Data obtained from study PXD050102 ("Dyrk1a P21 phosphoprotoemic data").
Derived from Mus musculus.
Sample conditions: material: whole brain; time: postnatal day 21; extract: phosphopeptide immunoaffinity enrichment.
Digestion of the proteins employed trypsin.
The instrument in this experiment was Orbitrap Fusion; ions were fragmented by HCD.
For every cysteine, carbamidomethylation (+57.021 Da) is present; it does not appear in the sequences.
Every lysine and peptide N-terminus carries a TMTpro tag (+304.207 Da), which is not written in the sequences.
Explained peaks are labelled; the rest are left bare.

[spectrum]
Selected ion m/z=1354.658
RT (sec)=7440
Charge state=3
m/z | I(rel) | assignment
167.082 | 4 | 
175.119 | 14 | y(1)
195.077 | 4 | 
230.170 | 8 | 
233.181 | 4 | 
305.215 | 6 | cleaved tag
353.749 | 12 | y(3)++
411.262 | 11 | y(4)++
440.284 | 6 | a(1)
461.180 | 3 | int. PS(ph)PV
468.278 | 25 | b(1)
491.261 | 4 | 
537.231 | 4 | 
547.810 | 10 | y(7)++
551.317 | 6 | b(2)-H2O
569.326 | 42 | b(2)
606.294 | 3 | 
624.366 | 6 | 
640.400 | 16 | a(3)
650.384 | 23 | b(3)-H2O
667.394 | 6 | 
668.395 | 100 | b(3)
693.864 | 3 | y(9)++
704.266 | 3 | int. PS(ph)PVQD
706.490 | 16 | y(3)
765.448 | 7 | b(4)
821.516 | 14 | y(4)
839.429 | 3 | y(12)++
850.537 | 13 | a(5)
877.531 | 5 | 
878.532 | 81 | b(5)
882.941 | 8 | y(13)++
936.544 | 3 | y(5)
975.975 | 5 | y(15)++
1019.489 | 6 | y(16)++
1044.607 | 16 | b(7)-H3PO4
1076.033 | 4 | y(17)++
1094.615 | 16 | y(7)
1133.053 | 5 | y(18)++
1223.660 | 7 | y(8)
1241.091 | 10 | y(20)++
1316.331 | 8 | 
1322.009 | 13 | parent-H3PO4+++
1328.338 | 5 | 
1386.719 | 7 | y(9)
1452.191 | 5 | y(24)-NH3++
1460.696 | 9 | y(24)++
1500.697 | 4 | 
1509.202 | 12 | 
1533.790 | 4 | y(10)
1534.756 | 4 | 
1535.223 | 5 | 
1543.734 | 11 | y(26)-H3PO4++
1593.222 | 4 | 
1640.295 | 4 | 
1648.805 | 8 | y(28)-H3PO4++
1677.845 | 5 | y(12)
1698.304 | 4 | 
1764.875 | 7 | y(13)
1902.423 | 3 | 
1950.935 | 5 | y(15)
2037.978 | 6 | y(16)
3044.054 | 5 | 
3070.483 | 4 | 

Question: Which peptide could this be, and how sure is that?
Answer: YTVPLPS(ph)PVQDSENLSGESGSFYEGTDDKVR
Match confidence: high, 99%

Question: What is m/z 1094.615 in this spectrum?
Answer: The ion at m/z 1094.615 is y(7), corresponding to the last 7 residues (GTDDKVR), charge 1+.